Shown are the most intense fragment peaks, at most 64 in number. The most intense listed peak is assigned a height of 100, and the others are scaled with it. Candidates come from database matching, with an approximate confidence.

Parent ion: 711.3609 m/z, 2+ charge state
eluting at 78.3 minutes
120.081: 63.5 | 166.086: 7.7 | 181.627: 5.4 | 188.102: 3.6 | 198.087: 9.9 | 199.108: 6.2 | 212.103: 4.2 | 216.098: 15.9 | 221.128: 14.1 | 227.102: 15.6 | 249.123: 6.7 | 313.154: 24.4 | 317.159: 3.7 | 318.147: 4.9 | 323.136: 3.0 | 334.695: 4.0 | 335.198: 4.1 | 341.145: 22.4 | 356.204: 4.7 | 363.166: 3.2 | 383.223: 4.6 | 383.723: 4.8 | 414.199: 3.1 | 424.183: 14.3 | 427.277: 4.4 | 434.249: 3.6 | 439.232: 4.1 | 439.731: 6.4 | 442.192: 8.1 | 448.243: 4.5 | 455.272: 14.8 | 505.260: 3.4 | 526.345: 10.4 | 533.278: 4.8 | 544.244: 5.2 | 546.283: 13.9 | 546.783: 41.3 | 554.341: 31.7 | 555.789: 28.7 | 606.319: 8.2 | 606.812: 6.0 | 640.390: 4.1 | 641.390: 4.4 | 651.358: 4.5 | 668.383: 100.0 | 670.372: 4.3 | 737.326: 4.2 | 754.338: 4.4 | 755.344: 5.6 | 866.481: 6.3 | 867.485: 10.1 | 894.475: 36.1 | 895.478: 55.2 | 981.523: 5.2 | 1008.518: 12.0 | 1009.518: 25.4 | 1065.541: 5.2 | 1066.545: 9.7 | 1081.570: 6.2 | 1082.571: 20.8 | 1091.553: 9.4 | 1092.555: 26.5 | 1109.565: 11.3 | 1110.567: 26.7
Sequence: RQAVVNPENTFF
Conf.: confident, 99%
PTMs: none
Chemical formula: C64H96N18O19
Calculated monoisotopic mass: 1420.7099 Da
Mass error: -1.9 ppm
Backbone bonds with an ion: 9 of 11
Precursor neutral mass: 1420.707 Da
Peptide ends: one end was not made by the enzyme
Residues the ladder does not order: R1-A3
Identified fragments:
imm. F 120.081
y1 166.086
int(NT-28) 188.102
int(NT-18) 198.087
int(PE-28) 199.108
int(NP) 212.103
int(NT) 216.098
int(TF-28) 221.128
int(PE) 227.102
int(TF) 249.123
y2 313.154
int(NPE-18) 323.136
b6^2 334.695
int(NPE) 341.145
b3 356.204
int(NTF) 363.166
b7^2 383.223
y3 414.199
a4 427.277
b8-17^2 439.232
int(PENT) 442.192
b4 455.272
a5 526.345
b10-18^2 546.283
b5 554.341
a6 640.390
b6-17 651.358
b6 668.383
y6 754.338
a8 866.481
b8 894.475
b9 1008.518
a10 1081.570
b10-18 1091.553
b10 1109.565

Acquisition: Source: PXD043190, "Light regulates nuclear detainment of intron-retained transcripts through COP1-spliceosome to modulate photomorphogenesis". Organism(s): Arabidopsis thaliana. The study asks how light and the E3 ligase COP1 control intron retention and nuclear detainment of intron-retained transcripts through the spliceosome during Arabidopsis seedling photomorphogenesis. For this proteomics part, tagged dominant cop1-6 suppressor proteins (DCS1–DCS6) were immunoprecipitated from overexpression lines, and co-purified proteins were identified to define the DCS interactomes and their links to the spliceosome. Recorded for this sample: genotype: DCS1 overexpression (YFP tag); treatment: immunoprecipitation bait DCS1 (YFP tag). Digested with trypsin. The instrument was Orbitrap Fusion, and the fragmentation method was HCD.